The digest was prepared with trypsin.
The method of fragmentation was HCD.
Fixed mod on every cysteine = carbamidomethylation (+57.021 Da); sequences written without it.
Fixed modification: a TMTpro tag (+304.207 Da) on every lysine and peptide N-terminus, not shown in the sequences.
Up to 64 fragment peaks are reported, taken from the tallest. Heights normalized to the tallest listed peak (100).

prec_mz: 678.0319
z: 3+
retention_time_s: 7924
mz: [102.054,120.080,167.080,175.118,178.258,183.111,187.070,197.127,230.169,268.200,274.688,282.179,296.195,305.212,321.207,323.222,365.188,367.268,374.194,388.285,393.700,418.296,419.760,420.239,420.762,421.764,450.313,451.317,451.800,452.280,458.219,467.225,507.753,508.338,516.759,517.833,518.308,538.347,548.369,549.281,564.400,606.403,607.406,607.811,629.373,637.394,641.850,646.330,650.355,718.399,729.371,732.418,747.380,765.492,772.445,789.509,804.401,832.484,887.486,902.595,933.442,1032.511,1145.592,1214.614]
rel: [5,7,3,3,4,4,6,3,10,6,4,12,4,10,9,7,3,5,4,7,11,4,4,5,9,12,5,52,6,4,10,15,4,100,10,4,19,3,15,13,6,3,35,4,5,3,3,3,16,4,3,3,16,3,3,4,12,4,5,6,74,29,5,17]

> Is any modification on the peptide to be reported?
Yes, namely phosphorylation on S9.

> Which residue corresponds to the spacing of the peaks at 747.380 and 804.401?
Delta = 57.021; match: glycine (G) (residue mass 57.021).

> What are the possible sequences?
DEPTGEVLS(ph)LVGK (very strong)

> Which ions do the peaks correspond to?
102.05	immonium E
187.07	int. GE
305.21	intact tag
420.24	b1+
451.32	y1+
451.80	y6-H3PO4++
508.34	y2+
549.28	b2+
607.41	y3+
646.33	b3+
729.37	b4-H2O+
747.38	b4+
789.51	y5-H3PO4+
804.40	b5+
887.49	y5+
902.60	y6-H3PO4+
933.44	b6+
1032.51	b7+
1145.59	b8+
1214.61	b9-H3PO4+

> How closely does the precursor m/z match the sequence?
Theoretical m/z = 678.0335, thus error = -2.3 ppm.

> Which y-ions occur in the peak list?
y1, y2, y3 and y5.

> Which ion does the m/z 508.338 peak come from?
That peak, m/z 508.338, is y2+: the last 2 residues (GK), charge 1+.

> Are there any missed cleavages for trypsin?
None were missed.